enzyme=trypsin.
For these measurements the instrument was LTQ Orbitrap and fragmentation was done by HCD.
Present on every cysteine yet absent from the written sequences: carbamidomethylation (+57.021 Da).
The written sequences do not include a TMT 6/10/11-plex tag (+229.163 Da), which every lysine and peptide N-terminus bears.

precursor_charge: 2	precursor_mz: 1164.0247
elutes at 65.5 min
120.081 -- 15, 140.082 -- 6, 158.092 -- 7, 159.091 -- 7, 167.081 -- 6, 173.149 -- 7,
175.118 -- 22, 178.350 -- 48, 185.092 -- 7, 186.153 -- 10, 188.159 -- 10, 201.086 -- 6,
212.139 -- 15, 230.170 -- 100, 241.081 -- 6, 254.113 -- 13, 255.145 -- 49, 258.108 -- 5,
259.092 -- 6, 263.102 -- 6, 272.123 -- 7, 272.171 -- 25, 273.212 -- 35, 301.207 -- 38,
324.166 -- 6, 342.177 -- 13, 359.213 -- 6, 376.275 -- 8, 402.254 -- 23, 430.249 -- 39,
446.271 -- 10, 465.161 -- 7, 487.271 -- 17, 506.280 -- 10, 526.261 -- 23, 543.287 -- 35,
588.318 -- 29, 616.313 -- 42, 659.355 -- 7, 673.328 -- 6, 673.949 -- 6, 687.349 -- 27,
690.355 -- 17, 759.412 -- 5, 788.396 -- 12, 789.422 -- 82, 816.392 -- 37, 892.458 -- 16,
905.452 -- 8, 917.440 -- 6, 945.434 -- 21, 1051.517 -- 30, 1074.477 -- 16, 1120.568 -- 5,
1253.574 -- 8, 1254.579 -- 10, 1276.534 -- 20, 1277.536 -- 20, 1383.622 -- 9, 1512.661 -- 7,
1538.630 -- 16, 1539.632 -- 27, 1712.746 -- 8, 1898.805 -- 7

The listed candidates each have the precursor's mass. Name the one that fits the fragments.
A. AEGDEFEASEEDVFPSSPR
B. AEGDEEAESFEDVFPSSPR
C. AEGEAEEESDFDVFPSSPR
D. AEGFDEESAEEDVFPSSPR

Choice C, AEGEAEEESDFDVFPSSPR.

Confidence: 0.99
Peaks accounted for: 230.170 (tag ion), 789.422 (y7), 255.145 (y2-NH3), 616.313 (b4), 430.249 (b2), 301.207 (b1), 816.392 (b6), 543.287 (y5), 273.212 (a1), 1051.517 (y9), 588.318 (a4), 1539.632 (b12 isotope), 687.349 (b5), 272.171 (y2), 402.254 (a2), 526.261 (y9 2+), 175.118 (y1), 945.434 (b7), 1277.536 (b10 isotope), 1276.534 (b10), 487.271 (b3), 690.355 (y6), 1074.477 (b8), 1538.630 (b12), 120.081 (immonium F), 254.113 (internal PSS-H2O), 342.177 (y3-NH3), 788.396 (a6), 1254.579 (y11 isotope), 1253.574 (y11), 185.092 (internal PS), 659.355 (a5), 465.161 (internal SDFD), 158.092 (y1-NH3), 272.123 (internal PSS), 167.081 (internal PS-H2O), 241.081 (internal EE-H2O), 259.092 (internal EE), 201.086 (internal EA), 263.102 (internal DF), 673.328 (y6-NH3), 917.440 (a7), 258.108 (internal GEA)